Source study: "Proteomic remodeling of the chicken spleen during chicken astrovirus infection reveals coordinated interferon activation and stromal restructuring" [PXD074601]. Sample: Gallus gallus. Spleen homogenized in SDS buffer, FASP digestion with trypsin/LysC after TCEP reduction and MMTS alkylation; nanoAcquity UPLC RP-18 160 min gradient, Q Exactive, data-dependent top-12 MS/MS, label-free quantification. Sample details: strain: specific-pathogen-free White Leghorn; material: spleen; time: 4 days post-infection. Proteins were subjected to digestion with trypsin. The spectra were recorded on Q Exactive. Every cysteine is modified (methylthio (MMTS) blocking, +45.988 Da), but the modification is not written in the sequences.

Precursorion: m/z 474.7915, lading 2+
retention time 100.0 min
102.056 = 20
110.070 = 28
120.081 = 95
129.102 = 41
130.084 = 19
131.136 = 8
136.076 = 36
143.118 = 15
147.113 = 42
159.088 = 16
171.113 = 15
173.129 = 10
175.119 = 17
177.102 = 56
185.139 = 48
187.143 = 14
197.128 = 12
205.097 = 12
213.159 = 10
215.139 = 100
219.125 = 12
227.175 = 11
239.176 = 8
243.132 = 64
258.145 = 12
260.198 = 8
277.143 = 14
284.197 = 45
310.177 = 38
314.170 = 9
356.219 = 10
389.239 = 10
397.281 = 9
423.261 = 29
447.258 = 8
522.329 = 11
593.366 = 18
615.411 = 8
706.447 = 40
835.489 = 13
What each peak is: 147.113 y1; 310.177 y2; 423.261 y3; 522.329 y4; 593.366 y5; 706.447 y6; 835.489 y7; 243.132 b2; 356.219 b3; 129.102 y1-H2O; 130.084 y1-NH3; 215.139 a2; 143.118 AV-CO internal; 171.113 AV internal; 213.159 VL internal; 284.197 LAV internal; 314.170 ELA internal; 397.281 LAVL internal; 447.258 AVLY internal; 102.056 imm. E; 136.076 imm. Y
Peptide: LELAVLYK
Probability correct: 99%
PTMs: none | Formula: C46H77N9O12 | Monoisotopic mass: 947.5692 Da | Error: -0.8 ppm | Share of listed intensity explained: 60% | Bond coverage: 7 of 7 | Protein's organism: Gallus gallus | Precursor neutral mass: 947.568 Da | Residues whose order the peaks leave open: none